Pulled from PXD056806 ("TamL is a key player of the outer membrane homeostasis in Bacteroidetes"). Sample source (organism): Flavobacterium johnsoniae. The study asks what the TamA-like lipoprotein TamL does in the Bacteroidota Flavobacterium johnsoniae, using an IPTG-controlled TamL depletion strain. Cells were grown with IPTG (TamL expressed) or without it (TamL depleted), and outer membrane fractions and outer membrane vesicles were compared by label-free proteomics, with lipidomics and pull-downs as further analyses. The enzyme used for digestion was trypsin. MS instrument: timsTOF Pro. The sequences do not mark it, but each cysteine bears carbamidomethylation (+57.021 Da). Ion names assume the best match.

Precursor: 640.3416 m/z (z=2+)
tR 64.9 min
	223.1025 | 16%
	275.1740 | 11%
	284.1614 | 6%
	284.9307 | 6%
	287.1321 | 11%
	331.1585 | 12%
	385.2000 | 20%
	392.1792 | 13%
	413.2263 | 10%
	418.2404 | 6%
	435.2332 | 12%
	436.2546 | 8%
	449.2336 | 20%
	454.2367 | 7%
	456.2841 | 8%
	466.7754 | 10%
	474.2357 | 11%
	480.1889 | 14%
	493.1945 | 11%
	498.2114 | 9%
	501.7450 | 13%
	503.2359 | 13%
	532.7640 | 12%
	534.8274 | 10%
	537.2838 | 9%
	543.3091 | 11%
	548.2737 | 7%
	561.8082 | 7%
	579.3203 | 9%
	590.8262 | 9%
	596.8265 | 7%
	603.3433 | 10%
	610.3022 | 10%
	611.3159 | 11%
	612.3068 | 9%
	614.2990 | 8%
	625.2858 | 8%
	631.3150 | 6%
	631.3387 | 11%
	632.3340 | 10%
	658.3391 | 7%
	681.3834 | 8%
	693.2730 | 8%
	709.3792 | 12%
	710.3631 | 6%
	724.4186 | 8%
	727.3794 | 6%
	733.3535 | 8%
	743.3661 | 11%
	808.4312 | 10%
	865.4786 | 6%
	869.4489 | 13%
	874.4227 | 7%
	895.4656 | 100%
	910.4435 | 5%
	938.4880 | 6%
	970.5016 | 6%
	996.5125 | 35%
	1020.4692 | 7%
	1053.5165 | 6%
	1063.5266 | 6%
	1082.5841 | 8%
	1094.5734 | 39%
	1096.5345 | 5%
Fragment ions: 436.2546 is y4, 808.4312 is y7 +VSW, 895.4656 is y8 +S, 996.5125 is y9 +T, 596.8265 is y11^2 +PV, 284.1614 is b3 +SPV, 658.3391 is b7, 631.3387 is prec-H2O^2
Putative peptide: SPVTSVSWFAAK 99%
Mods: none | Error: +6.1 ppm | Share of listed intensity explained: 25% | Cleavages seen: 6 of 11 | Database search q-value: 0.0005 | Protein: Formylglycine-generating enzyme, required for sulfatase activity, contains SUMF1/FGE domain (SAMN05444388_105163, A0A1M5NXV8) | Location: 103-114 | Protein's organism: Flavobacterium johnsoniae | Observed mass: 1278.669 Da